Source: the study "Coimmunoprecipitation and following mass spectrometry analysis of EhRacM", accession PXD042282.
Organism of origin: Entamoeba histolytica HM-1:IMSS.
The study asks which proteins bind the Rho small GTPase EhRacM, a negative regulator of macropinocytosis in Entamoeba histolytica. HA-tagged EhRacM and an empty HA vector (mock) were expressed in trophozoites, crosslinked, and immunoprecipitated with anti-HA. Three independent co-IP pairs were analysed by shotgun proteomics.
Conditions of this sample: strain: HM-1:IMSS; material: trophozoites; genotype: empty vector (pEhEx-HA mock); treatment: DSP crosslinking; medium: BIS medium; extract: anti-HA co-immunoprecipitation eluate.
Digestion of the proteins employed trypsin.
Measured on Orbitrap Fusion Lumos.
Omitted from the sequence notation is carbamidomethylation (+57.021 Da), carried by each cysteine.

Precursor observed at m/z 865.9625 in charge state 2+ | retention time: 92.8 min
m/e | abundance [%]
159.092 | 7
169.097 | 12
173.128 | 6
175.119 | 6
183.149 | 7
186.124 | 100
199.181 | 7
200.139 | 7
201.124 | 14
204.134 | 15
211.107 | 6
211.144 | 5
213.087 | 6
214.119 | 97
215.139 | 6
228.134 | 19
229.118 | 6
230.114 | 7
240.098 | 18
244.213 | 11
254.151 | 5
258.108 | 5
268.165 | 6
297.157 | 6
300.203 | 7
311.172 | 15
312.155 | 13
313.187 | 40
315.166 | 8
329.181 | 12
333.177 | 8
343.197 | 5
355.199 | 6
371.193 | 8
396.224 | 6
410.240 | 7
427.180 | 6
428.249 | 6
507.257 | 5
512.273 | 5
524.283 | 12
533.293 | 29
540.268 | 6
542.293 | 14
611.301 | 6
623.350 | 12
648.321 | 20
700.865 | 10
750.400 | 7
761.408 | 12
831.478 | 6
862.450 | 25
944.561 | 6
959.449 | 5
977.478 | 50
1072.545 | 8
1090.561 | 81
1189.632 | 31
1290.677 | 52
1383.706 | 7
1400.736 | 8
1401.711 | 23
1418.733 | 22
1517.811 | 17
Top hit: NVVQTVIDTLDSLEGK 99%
Modifications: none
Molecular formula: C74H127N19O28
Error: +0.4 ppm
Matched intensity: 79%
Protein: Mucin-2, putative (EHI_173410, C4M6H8)
Precursor neutral mass: 1729.910 Da
Residues the ladder does not order: N1-V2, S12-L13, G15-K16
Fragment ions: int TV-CO (173.128); a2 (186.124); int VQ-CO (200.139); int TV (201.124); y2 (204.134); b2 (214.119); int TL (215.139); int VQ (228.134); int ID (229.118); int QT (230.114); int VQT-H2O (311.172); b3 (313.187); y3-H2O (315.166); int VQT (329.181); y3 (333.177); y4-H2O (428.249); b5-H2O (524.283); y5 (533.293); b5 (542.293); b6-H2O (623.350); y6 (648.321); y13-H2O^2+ (700.865); y14-H2O^2+ (750.400); y7 (761.408); y8 (862.450); y9 (977.478); y10-H2O (1072.545); y10 (1090.561); y11 (1189.632); y12 (1290.677); y13-H2O (1400.736); y13-NH3 (1401.711); y13 (1418.733); y14 (1517.811)